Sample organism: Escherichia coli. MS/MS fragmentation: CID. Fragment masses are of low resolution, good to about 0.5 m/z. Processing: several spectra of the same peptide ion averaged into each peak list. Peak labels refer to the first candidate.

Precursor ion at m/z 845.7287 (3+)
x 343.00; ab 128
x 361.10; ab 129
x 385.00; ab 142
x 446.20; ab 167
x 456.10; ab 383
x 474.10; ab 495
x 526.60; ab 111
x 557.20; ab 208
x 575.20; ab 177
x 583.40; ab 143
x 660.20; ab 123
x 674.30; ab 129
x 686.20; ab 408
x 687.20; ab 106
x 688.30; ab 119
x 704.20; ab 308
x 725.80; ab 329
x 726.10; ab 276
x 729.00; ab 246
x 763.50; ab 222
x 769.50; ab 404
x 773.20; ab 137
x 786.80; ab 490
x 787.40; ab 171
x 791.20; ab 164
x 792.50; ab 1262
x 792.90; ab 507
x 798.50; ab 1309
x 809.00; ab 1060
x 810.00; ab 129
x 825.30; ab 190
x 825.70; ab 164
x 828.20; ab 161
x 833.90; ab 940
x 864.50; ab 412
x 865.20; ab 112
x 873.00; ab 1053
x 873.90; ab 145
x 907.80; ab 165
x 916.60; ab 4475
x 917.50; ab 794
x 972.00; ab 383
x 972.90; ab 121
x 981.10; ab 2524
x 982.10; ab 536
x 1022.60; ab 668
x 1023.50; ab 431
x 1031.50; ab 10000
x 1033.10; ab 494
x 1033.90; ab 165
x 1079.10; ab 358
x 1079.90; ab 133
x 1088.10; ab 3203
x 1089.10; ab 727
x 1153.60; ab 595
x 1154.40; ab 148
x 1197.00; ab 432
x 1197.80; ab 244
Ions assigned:
y11++ 729.00
y12++ 809.00
y13++ 873.00
y14++ 916.60
y15++ 981.10
y16++ 1031.50
y17++ 1088.10
y17+++ 725.80
y18++ 1153.60
y18+++ 769.50
y19++ 1197.00
b5+ 474.10
b7+ 704.20
y15-H2O++ 972.00
y16-H2O++ 1022.60
y19-H2O+++ 792.50
b6-H2O+ 557.20
Candidates:
  AASMITESQC[+57.0215]YQLEQNLHQQR - very high
Mods: carbamidomethylation on C10; Molecular formula: C104H167N33O37S2; Monoisotopic mass: 2534.1642 Da; Bonds covered: 9 of 20; Order taken from the database: Y11-R21